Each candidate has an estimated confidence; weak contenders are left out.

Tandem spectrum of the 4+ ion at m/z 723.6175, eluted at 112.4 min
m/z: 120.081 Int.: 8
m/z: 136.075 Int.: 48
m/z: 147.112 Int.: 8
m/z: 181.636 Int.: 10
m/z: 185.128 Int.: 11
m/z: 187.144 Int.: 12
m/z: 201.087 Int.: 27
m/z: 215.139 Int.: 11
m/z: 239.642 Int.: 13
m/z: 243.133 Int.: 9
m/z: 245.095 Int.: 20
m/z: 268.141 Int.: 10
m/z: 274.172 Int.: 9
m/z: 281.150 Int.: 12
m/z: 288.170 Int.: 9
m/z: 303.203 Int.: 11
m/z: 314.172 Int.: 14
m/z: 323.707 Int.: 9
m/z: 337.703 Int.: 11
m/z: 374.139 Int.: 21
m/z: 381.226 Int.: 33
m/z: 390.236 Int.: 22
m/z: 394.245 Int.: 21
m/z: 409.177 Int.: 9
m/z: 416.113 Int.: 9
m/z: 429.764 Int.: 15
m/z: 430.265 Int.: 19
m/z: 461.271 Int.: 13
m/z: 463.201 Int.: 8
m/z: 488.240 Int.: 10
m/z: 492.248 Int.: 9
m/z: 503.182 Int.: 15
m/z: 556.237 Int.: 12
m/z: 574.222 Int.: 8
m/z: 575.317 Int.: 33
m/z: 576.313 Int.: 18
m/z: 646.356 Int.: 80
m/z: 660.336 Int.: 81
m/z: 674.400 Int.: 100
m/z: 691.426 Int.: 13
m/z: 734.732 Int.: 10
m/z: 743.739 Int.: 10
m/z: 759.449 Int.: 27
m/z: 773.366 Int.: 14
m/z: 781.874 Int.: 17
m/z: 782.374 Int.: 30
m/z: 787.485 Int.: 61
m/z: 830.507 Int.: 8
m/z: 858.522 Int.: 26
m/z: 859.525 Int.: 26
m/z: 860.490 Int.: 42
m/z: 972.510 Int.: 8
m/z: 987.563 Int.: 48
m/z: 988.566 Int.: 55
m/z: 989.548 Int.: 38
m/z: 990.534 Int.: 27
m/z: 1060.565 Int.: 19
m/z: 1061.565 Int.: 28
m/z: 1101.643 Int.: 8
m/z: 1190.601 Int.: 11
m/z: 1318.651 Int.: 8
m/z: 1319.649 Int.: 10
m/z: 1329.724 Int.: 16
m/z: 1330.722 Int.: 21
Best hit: (-17.03)-QRIPPVLAELNDPM(+15.99)EEAETIANASGVK (99%)
Formula: C124H203N33O44S
Theoretical neutral mass: 2890.4382 Da
Labelled peaks: 147.11: y1; 303.20: y3; 390.24: y4; 461.27: y5; 575.32: y6; 646.36: y7; 860.49: y9; 1060.57: y11; 1318.65: y13; 781.87: y15^2; 268.14: b2; 381.23: b3; 239.64: b4^2; 288.17: b5^2; 674.40: b6; 337.70: b6^2; 787.49: b7; 394.25: b7^2; 858.52: b8; 429.76: b8^2; 987.56: b9; 1329.72: b12; 972.51: y10-NH3; 773.37: y15-NH3^2; 185.13: int LA; 187.14: int TI-CO; 201.09: int AE; 215.14: int TI; 243.13: int EL; 245.10: int PM(+15.99); 314.17: int LAE; 374.14: int PM(+15.99)E; 503.18: int PM(+15.99)EE; 574.22: int PM(+15.99)EEA; 782.37: y15^2 iso1; 859.53: b8 iso1; 988.57: b9 iso1; 1319.65: y13 iso1; 1330.72: b12 iso1

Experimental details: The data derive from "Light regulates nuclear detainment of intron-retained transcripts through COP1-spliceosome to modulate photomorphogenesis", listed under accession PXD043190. The sample was sourced from Arabidopsis thaliana. Conditions of this sample: genotype: DCS2 overexpression (YFP tag); treatment: immunoprecipitation bait DCS2 (YFP tag). The digesting enzyme was trypsin. Run on Orbitrap Fusion, fragmented with HCD.